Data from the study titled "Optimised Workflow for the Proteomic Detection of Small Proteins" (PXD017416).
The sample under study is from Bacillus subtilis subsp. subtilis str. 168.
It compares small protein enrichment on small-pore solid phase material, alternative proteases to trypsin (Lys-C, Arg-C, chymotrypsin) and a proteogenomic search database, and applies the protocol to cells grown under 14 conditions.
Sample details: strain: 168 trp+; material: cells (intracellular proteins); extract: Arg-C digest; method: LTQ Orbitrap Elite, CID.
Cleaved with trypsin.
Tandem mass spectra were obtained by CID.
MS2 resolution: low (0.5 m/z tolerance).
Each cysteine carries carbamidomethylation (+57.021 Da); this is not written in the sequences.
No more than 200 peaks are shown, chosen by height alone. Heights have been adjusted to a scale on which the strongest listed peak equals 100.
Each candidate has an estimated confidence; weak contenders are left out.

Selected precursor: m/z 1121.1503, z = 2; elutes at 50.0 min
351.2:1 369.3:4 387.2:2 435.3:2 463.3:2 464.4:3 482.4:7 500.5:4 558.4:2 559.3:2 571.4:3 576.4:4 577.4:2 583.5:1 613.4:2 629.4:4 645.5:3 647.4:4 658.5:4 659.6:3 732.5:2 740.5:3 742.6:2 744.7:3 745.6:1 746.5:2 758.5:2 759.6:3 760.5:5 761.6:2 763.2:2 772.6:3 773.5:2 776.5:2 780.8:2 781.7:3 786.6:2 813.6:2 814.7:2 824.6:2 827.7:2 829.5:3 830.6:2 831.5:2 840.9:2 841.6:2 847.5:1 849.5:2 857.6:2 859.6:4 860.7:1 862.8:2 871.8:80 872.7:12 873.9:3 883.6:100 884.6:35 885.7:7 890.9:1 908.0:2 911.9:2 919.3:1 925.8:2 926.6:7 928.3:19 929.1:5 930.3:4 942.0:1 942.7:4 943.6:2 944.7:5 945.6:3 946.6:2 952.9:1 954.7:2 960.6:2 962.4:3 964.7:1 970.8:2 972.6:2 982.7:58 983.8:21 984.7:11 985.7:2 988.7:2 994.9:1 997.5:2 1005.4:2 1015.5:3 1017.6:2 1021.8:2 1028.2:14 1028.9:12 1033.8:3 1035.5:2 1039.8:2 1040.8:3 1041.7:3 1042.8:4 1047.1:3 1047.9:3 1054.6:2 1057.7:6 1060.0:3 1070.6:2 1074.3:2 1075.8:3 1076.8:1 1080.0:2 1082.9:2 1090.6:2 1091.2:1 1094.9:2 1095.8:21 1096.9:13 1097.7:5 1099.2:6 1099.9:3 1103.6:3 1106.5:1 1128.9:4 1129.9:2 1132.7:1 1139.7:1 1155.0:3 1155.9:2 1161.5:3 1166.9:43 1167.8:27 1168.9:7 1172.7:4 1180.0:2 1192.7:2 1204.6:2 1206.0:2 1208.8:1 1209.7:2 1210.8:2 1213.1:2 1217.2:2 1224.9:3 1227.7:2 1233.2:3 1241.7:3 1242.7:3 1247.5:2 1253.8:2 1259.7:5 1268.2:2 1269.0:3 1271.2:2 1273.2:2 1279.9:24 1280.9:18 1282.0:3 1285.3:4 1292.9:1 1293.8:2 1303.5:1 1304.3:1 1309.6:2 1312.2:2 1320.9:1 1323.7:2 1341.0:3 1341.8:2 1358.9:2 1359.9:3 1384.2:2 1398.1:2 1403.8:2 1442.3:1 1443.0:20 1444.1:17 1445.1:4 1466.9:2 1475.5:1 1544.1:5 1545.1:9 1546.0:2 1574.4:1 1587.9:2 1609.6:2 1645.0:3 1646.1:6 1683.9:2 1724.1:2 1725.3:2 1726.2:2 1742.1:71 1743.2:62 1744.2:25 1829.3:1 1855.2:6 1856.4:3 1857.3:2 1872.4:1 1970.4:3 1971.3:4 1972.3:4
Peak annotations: 571.4 y5, 658.5 y6 +S, 883.6 y8 +PK, 982.7 y9 +V, 1095.8 y10 +I, 1166.9 y11 +A, 1279.9 y12 +I, 1443.0 y13 +Y, 1544.1 y14 +T, 1645.0 y15 +T, 1742.1 y16 +P, 871.8 y16(2+), 1855.2 y17 +L, 928.3 y17(2+), 1028.2 y19(2+) +SL, 500.5 b5, 1075.8 b10, 1358.9 b13 +AIV, 1970.4 b19, 1724.1 y16-18, 369.3 b4-18, 482.4 b5-18, 944.7 b9-18, 1057.7 b10-18, 884.6 y8 13C, 983.8 y9 13C, 1076.8 b10 13C, 1096.9 y10 13C, 1167.8 y11 13C, 1280.9 y12 13C, 1444.1 y13 13C, 1743.2 y16 13C, 1971.3 b19 13C
Candidates, best first: {"SVSLLPTTYIAIVPKSSIVPR": "99%"}
PTMs: none | Molecular formula: C104H177N25O29 | Theoretical neutral mass: 2240.3144 Da | Mass error: -12.6 ppm | Matched intensity: 61% | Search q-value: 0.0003 | Protein match: Lactate utilization protein C (lutC, O32259) | Position in protein: 164-184 | Species: Bacillus subtilis | Observed mass: 2240.286 Da | Residues whose order the peaks leave open: S1-V2, S3-L4, P14-K15, S17-V19, P20-R21